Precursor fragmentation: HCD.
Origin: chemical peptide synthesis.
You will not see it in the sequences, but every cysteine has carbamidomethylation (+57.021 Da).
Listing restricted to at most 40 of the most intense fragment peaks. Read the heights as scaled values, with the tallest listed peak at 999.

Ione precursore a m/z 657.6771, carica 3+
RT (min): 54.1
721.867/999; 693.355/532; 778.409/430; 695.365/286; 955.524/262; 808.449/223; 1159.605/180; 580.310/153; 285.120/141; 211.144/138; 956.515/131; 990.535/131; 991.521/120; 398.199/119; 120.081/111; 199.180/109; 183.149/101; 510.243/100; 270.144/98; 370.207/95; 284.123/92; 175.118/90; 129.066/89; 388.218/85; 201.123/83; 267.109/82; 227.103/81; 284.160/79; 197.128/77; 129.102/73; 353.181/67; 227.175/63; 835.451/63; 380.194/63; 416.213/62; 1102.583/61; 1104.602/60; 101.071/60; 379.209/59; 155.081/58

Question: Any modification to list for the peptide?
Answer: Negative.

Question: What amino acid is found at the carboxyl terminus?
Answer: Arginine, R.

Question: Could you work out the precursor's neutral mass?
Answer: Multiplying (m/z − 1.00728) by 3 gives a neutral mass of 1970.009 Da.

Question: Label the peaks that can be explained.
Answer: a2 (101.071) | immonium F (120.081) | b2 (129.066) | int GP (155.081) | y1 (175.118) | int LL-CO (199.180) | int SL (201.123) | int PE (227.103) | int LL (227.175) | int GPE (284.123) | b4-H2O (285.120) | y3 (379.209) | a5 (388.218) | b5-H2O (398.199) | b5 (416.213) | y4 (510.243) | y10++ (580.310) | y12++ (693.355) | y6 (695.365) | y13++ (721.867) | y14++ (778.409) | y7 (808.449) | y8 (955.524) | y9 (1102.583) | y10 (1159.605)

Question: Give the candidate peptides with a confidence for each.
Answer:
1) GASSLLGPEGFFLGKMGFR [99%]

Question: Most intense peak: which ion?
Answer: m/z 721.867 corresponds to y13++, i.e. the last 13 residues (GPEGFFLGKMGFR), charge 2+.

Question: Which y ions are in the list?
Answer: y1, y3, y4, y6, y7, y8, y9, y10, y12, y13 and y14.

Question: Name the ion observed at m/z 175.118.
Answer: The ion at m/z 175.118 is y1, corresponding to the last residue (R), charge 1+.

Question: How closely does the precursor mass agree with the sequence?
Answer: Calculated m/z: 657.6767; error: +0.5 ppm.